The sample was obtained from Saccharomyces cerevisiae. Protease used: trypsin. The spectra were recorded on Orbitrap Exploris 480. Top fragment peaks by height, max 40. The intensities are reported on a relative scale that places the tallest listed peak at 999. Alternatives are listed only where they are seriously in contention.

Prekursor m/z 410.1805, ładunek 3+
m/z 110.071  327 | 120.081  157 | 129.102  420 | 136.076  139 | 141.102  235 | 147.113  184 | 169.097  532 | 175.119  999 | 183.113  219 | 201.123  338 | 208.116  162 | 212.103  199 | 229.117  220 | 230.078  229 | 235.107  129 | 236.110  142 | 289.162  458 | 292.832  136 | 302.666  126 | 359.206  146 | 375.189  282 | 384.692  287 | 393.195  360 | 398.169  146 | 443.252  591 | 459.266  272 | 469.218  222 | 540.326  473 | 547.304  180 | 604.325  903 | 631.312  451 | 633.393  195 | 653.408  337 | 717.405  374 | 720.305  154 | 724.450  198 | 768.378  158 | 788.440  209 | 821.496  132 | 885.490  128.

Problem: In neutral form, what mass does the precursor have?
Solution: 1227.520 Da, which is the difference m/z − 1.00728 multiplied by 3.

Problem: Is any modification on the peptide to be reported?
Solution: Yes: carbamidomethylation on C2.

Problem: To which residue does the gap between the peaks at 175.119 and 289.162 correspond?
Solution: Gap 114.043: asparagine (N), residue mass 114.043.

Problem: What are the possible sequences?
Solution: NC[+57.0215]WHGDGINR
Confidence: 0.99
Close rivals: -

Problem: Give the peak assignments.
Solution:
  110.071 imm(H)
  175.119 y1
  230.078 int GDG
  289.162 y2
  384.692 y7^2+
  459.266 y4
  469.218 y8-NH3^2+
  631.312 y6
  768.378 y7
Likely also present: LDNPAIGPM[+15.9949]RK (3+), giving y1 147.113, b2 229.117, y4 547.304, y5 604.325, y6 717.405, y7 788.440